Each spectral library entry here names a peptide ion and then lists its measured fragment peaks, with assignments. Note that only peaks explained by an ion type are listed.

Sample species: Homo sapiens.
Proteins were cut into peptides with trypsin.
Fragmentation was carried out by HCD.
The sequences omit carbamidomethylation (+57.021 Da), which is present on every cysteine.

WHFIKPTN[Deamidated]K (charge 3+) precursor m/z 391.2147
110.072 31 immonium H
120.082 11 immonium F
129.103 100 y1-H2O
130.087 22 y1-NH3
147.113 25 y1
159.092 47 immonium W
244.131 11 y2-H2O
262.141 35 y2
314.136 12 internal-PTN[Deamidated]
324.147 53 b2
363.189 18 y3
442.232 20 y4-H2O
460.242 35 y4
471.216 39 b3
Estimated confidence: 0.99

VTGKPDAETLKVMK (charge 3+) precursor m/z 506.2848
102.056 9 immonium E
129.103 100 y1-H2O
130.087 11 y1-NH3
147.113 14 y1
173.129 12 a2
201.124 6 b2
240.135 3 b3-H2O
278.154 8 y2
284.124 4 internal-PDA
287.173 3 internal-TGK
377.224 4 y3
413.167 5 internal-PDAE
442.304 3 internal-TLKV
566.310 9 y10^2
709.393 3 y13^2
719.450 4 y6
919.532 5 y8
1034.548 3 y9
1131.610 13 y10
Estimated confidence: 0.99

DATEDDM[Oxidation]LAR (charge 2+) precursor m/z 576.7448
102.056 9 immonium E
159.077 84 a2
175.119 28 y1
187.072 64 b2
203.103 35 internal-TE-CO
213.088 15 internal-TE-H2O
231.098 30 internal-TE
246.157 19 y2
260.125 7 a3
270.109 26 b3-H2O
288.119 19 b3
359.240 13 y3
399.151 9 b4-H2O
442.277 15 y4-CH4SO
474.709 14 y8-H2O^2
483.711 12 y8^2
506.279 17 y4
510.226 7 y9-H2O^2
557.304 16 y5-CH4SO
567.741 12 precursor-H2O^2
621.305 30 y5
672.331 45 y6-CH4SO
736.331 100 y6
801.374 38 y7-CH4SO
847.364 9 y7-H2O
865.372 66 y7
902.418 26 y8-CH4SO
966.421 35 y8
Estimated confidence: 0.99

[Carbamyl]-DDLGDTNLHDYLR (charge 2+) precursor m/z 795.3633
110.072 33 immonium H
131.045 33 a1
159.040 71 b1
175.119 69 y1
201.124 38 internal-DL-CO
216.098 14 internal-TN
217.082 10 internal-DT
229.119 15 internal-DL
253.093 17 internal-HD
256.057 14 b2-H2O
274.067 77 b2
274.104 10 internal-GDT
286.140 17 internal-DLG
288.203 19 y2
359.157 16 a3
387.151 24 b3
401.167 10 internal-DLGD
416.157 8 internal-HDY
451.267 100 y3
529.241 9 internal-LHDY
566.294 61 y4
686.325 12 y5-NH3
703.354 98 y5
816.438 40 y6
930.482 36 y7
1031.529 54 y8
1146.555 21 y9
1186.556 11 y10-NH3
1203.577 74 y10
Estimated confidence: 0.99